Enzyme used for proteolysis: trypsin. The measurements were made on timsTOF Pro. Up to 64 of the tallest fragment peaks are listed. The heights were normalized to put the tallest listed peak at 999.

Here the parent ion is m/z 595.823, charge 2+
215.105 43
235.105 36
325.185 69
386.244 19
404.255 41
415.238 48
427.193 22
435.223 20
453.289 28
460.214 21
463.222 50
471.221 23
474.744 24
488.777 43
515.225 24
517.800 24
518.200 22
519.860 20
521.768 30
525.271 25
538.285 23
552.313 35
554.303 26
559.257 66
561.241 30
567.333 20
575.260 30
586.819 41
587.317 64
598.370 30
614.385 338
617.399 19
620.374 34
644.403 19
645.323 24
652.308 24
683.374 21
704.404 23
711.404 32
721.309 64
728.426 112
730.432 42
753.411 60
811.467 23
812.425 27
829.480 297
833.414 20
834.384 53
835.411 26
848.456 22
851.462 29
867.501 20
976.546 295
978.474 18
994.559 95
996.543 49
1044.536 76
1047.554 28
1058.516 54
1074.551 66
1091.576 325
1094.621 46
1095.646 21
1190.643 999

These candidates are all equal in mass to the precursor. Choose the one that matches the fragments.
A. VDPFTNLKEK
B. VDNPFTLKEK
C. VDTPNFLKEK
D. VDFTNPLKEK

Result: D, VDFTNPLKEK.

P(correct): 99%
Ions assigned: precursor at 1190.643; y5 at 614.385; y9 at 1091.576; y7 at 829.480; y8 at 976.546; y6 at 728.426; b9 at 1044.536; internal NPL at 325.185; y9-NH3 at 1074.551; b5-H2O at 559.257; precursor-NH3++ at 587.317; b4 at 463.222; y7++ at 415.238; y8++ at 488.777; b2 at 215.105; precursor-H2O++ at 586.819; y3 at 404.255; y6-NH3 at 711.404; y7-H2O at 811.467; a4 at 435.223; y3-H2O at 386.244